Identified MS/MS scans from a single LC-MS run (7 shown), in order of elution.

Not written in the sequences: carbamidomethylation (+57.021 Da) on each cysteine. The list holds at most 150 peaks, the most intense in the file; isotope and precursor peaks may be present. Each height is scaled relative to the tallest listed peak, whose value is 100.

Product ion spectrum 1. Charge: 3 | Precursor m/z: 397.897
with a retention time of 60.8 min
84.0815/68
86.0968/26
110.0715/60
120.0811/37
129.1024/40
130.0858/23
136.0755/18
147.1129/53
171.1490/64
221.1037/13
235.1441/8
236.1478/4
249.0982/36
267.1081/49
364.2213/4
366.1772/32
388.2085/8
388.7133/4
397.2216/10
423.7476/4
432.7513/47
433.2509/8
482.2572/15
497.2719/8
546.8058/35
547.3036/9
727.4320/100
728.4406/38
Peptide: VVEHPAAELVK, very strong
Explained intensity: 88%; Bonds covered: 5 of 10; Protein's organism: Pseudomonas putida
Fragment annotation:
Imm-K-NH3	84.0815
Imm-L/I	86.0968
Imm-H	110.0715
y1-H2O	129.1024
y1-NH3	130.0858
y1	147.1129
a2	171.1490
int(EH-H2O)	249.0982
int(EH)	267.1081
y7++	364.2213
int(VEH)	366.1772
y8-H2O++	423.7476
y8++	432.7513
y8++ iso1	433.2509
int(PAAEL)	482.2572
y9++	497.2719
y10++	546.8058
y10++ iso1	547.3036
y7	727.4320
y7 iso1	728.4406

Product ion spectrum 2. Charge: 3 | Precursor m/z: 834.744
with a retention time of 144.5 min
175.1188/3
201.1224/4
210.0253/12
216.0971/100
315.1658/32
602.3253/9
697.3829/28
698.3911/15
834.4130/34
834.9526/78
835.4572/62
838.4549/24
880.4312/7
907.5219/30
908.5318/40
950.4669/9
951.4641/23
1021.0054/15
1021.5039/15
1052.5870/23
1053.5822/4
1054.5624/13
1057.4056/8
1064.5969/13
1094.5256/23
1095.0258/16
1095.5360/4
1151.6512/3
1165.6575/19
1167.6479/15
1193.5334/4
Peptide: SQVFSTADDNQSAVTIHVLQGER, strong
Explained intensity: 40%; Bonds covered: 8 of 22; Protein's organism: Pseudomonas putida
Fragment annotation:
y1	175.1188
int(VT)	201.1224
b2	216.0971
b3	315.1658
y5	602.3253
y7	838.4549
y19++	1021.0054
y19++ iso1	1021.5039
y9	1052.5870
y9 iso1	1053.5822
y20++	1094.5256
y20++ iso1	1095.0258
y20++ iso2	1095.5360
y10	1151.6512

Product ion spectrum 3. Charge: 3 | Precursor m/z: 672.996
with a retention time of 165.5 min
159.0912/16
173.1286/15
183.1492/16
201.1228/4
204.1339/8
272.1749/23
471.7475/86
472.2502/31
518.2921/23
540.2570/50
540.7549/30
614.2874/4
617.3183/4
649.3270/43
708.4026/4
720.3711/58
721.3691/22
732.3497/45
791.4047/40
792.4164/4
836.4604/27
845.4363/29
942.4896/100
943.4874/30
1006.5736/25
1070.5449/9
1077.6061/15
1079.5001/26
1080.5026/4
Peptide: WIHHFGVSDFAAMTNVGK, strong
Explained intensity: 44%; Bonds covered: 6 of 17; Protein's organism: Pseudomonas putida
Fragment annotation:
Imm-W	159.0912
y2	204.1339
a2	272.1749
y5	518.2921
b9++	540.2570
b9++ iso1	540.7549
y6	649.3270
y7	720.3711
y7 iso1	721.3691
y8	791.4047
b9	1079.5001
b9 iso1	1080.5026
Probably mixed in: SLVLSHAAGIGAPLDDDLVR (3+, m/z 673.70): b2 201.1228, b7 708.4026, y6 732.3497, b9 836.4604, y7 845.4363, y8 942.4896, y10 1070.5449, b12 1077.6061

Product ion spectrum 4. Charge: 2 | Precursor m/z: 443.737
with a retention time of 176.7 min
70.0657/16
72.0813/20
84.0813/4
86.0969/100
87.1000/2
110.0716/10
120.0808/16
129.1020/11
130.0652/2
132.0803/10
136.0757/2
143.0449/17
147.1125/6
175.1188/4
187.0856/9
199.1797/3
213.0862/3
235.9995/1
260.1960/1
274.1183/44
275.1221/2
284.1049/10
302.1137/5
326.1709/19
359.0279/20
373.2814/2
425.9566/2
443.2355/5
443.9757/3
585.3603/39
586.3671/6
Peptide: DWPDLLK, strong
Explained intensity: 69%; Bonds covered: 4 of 6; Protein's organism: Pseudomonas putida
Fragment annotation:
Imm-P	70.0657
Imm-K-NH3	84.0813
Imm-L/I	86.0969
Imm-L/I iso1	87.1000
y1-H2O	129.1020
y1	147.1125
int(PD)	213.0862
y2	260.1960
a2	274.1183
a2 iso1	275.1221
b2-H2O	284.1049
b2	302.1137
int(PDL)	326.1709
y3	373.2814
y5	585.3603
y5 iso1	586.3671

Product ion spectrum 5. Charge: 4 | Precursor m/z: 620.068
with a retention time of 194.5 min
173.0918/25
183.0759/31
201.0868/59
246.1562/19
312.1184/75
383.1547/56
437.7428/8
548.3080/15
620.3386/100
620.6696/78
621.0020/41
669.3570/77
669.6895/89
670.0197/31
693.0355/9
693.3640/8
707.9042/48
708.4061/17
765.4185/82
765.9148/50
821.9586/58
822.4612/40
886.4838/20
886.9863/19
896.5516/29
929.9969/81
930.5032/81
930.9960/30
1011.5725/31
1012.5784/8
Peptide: EAEAAFSELDALKLDTERLEAR, strong
Explained intensity: 76%; Bonds covered: 10 of 21; Protein's organism: Pseudomonas putida
Fragment annotation:
a2	173.0918
b2-H2O	183.0759
b2	201.0868
y2	246.1562
b3-H2O	312.1184
b4-H2O	383.1547
y7++	437.7428
y14+++	548.3080
y17+++	669.3570
y17+++ iso1	669.6895
y17+++ iso2	670.0197
y18+++	693.0355
y18+++ iso1	693.3640
y12++	707.9042
y12++ iso1	708.4061
y13++	765.4185
y13++ iso1	765.9148
y14++	821.9586
y14++ iso1	822.4612
y15++	886.4838
y15++ iso1	886.9863
y16++	929.9969
y16++ iso1	930.5032

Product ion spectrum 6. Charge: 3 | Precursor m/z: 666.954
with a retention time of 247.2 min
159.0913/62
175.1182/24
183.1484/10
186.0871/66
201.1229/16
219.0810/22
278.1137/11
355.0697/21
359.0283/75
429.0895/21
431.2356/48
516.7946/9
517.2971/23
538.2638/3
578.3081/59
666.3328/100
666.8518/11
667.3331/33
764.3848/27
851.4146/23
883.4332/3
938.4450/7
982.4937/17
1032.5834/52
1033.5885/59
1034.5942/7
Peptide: YNEFFNDMSSWFAQGR, strong
Explained intensity: 32%; Bonds covered: 7 of 15; Protein's organism: Pseudomonas putida
Fragment annotation:
Imm-W	159.0913
y1	175.1182
b2	278.1137
y4	431.2356
y5	578.3081
y6	764.3848
y7	851.4146
y8	938.4450

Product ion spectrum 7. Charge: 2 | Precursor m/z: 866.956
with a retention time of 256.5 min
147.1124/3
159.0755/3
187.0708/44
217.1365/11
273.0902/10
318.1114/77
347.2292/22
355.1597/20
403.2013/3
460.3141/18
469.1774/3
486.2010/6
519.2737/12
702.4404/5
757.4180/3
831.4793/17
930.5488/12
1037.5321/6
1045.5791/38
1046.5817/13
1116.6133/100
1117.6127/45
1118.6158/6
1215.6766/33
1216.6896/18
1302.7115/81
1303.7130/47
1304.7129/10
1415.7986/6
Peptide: GEMLSVADVEEILSIK, very strong
Explained intensity: 89%; Bonds covered: 12 of 15; Protein's organism: Pseudomonas putida
Fragment annotation:
y1	147.1124
a2	159.0755
b2	187.0708
b3	318.1114
y3	347.2292
y4	460.3141
y6	702.4404
y7	831.4793
y8	930.5488
y9	1045.5791
y9 iso1	1046.5817
y10	1116.6133
y10 iso1	1117.6127
y10 iso2	1118.6158
y11	1215.6766
y11 iso1	1216.6896
y12	1302.7115
y12 iso1	1303.7130
y12 iso2	1304.7129
y13	1415.7986

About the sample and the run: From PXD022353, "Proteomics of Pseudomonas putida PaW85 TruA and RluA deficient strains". Organism(s): Pseudomonas putida KT2440. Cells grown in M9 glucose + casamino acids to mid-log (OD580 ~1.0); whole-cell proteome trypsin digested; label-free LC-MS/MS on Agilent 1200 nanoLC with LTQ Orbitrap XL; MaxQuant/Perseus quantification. Conditions of this sample: strain: PaW85 (KT2440 isogenic); material: whole cells; genotype: rluA deletion; medium: M9 glucose + casamino acids; time: mid-log phase. The protease here was trypsin. MS/MS acquired on LTQ Orbitrap XL.